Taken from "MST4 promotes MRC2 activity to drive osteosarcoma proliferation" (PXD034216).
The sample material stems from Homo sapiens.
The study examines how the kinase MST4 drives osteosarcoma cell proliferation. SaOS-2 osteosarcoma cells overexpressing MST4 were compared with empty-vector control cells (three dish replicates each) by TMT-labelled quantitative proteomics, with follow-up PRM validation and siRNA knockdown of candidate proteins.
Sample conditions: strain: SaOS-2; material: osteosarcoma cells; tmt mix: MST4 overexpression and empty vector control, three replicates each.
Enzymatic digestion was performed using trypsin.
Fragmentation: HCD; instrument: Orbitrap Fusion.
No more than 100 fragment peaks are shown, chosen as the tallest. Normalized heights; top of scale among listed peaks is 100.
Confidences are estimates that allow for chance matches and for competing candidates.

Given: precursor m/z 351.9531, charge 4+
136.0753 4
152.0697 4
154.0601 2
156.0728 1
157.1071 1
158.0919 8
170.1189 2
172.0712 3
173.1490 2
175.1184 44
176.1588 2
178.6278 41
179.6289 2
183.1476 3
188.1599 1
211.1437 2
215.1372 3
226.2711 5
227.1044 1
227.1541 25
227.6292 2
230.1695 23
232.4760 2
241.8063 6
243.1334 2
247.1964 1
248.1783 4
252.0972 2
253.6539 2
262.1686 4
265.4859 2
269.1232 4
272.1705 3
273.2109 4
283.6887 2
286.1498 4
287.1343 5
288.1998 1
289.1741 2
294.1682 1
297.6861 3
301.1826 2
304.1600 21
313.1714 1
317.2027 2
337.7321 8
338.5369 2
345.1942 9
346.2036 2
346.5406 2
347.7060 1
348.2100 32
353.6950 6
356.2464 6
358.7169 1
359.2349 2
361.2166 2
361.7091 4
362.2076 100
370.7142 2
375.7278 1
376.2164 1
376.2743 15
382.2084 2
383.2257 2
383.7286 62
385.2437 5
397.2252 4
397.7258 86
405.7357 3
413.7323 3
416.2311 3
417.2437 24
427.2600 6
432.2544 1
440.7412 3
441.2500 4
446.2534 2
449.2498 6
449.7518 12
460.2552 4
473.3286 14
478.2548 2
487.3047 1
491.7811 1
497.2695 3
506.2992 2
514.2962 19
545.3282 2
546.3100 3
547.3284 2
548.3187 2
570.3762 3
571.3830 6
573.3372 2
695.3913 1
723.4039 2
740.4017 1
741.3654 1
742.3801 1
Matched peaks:
175.1184  y1
304.1600  y2
417.2437  y3
514.2962  y4
262.1686  b2²⁺
297.6861  b3²⁺
723.4039  b4
362.2076  b4²⁺
241.8063  b4³⁺
397.7258  b5²⁺
265.4859  b5³⁺
446.2534  b6²⁺
157.1071  y1-H2O
158.0919  y1-NH3
286.1498  y2-H2O
287.1343  y2-NH3
497.2695  y4-NH3
506.2992  b2-NH3
253.6539  b2-NH3²⁺
289.1741  b3-NH3²⁺
353.6950  b4-NH3²⁺
183.1476  int(PL-CO)
211.1437  int(PL)
215.1372  int(LE-CO)
243.1334  int(LE)
230.1695  intact tag
Leading candidate: [+229.1629]-HRAEAPPLER (firm)
Mods: a TMT 6/10/11-plex tag on the N-terminus | Monoisotopic mass: 1403.7836 Da | Source protein: Interferon-inducible double-stranded RNA-dependent protein kinase activator A (PRKRA, O75569) | Position in protein: 6-15 | Observed mass: 1403.783 Da | Residues the ladder does not order: H1-R2